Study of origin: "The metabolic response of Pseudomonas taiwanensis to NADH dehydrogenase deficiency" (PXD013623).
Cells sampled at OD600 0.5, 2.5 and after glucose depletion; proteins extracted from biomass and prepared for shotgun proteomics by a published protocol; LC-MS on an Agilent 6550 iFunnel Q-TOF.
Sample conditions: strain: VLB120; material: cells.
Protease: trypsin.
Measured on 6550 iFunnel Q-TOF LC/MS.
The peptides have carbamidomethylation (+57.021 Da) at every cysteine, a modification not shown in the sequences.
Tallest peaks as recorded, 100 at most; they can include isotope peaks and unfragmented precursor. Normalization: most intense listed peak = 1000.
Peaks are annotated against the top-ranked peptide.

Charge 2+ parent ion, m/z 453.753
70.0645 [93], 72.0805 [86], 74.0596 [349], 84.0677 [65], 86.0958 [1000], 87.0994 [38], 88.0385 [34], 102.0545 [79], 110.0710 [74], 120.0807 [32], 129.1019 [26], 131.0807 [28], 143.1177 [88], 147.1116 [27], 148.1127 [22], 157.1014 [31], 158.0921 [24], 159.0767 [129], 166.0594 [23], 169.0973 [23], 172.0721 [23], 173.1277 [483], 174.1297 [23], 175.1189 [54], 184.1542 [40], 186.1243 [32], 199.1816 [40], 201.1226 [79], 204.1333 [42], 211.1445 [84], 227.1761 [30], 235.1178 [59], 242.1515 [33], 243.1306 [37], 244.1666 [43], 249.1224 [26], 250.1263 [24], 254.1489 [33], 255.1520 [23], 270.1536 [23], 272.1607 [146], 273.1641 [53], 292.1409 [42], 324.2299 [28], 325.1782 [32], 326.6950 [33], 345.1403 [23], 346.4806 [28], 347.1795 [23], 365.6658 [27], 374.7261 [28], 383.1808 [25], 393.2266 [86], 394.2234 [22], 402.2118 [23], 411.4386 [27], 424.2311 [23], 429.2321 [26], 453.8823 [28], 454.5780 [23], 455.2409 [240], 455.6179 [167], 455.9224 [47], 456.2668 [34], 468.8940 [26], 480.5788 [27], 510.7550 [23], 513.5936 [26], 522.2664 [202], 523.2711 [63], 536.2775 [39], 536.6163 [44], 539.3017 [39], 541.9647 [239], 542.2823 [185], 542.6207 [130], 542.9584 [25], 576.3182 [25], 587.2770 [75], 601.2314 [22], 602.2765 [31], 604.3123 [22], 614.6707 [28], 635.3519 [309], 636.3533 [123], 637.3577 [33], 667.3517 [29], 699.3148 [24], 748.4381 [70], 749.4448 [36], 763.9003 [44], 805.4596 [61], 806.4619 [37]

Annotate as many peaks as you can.
ion	m/z
imm L/I	86.0958
a1	74.0596
y5	635.3519
y4	522.2664
b3	272.1607
b2	159.0767
y5 isotope	636.3533
y3	393.2266
imm E	102.0545
y6	748.4381
y4 isotope	523.2711
y7	805.4596
y1	175.1189
b3 isotope	273.1641
a3	244.1666
IL-CO internal	199.1816
imm L/I isotope	87.0994
y7 isotope	806.4619
y6 isotope	749.4448
y5 2nd isotope	637.3577
b3-H2O	254.1489
imm F	120.0807
IL internal	227.1761
a2	131.0807
y6(2+)	374.7261
y1-NH3	158.0921
y7-H2O(2+)	394.2234

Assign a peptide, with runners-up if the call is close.
TGILEFAR
ID confidence: 99%

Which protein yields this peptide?
Bifunctional purine biosynthesis protein PurH (purH, A0ABR6V2W4), residues 21 to 28.

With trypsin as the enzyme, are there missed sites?
The peptide contains none.

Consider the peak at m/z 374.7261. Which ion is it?
The signal at m/z 374.7261 is annotated y6(2+): the last 6 residues (ILEFAR), charge 2+.